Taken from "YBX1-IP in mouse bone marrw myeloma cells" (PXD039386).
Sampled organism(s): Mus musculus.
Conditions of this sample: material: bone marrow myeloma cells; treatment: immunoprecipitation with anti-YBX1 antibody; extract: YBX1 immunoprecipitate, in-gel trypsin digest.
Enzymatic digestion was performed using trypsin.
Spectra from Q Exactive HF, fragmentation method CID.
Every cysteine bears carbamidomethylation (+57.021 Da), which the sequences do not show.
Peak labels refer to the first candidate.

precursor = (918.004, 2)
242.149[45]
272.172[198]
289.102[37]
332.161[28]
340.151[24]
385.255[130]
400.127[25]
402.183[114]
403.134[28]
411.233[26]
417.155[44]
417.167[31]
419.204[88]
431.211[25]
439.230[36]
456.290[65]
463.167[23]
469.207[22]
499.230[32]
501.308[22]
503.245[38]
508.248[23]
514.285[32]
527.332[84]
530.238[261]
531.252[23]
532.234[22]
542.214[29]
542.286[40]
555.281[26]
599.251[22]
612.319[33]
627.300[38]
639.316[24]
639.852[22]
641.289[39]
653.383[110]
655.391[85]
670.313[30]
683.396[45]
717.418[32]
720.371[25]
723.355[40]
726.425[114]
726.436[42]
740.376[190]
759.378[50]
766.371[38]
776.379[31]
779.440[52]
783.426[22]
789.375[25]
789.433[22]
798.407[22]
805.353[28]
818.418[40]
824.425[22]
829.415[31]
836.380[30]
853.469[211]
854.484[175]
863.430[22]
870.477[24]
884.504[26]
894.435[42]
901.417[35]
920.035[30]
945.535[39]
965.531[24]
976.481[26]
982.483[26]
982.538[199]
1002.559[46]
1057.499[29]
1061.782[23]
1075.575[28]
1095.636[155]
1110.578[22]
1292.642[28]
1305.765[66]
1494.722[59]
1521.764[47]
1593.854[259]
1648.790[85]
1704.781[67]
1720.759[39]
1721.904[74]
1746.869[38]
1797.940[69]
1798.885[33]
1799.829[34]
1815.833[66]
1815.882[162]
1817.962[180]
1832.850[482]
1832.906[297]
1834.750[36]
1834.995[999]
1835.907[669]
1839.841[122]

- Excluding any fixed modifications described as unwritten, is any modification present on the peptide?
  No modification to report.

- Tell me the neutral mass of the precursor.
  1833.993 Da, calculated as (m/z − 1.00728) × 2.

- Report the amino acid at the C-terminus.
  R = arginine.

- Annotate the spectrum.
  {"272.172": "y2", "385.255": "y3", "456.290": "y4", "527.332": "y5", "655.391": "y6", "726.425": "y7", "854.484": "y8", "982.538": "y9", "1095.636": "y10", "1305.765": "y12", "653.383": "y12²⁺", "717.418": "y13²⁺", "1593.854": "y14", "1721.904": "y15", "242.149": "b2", "402.183": "b3", "530.238": "b4", "627.300": "b5", "740.376": "b6", "853.469": "b7", "965.531": "y9-NH3", "723.355": "b6-NH3", "1834.995": "parent", "417.155": "internal QCQ", "499.230": "internal CQPL"}

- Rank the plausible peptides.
  LQCQPLLQQAQAAIPR (99%)

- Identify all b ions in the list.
  b2, b3, b4, b5, b6 and b7.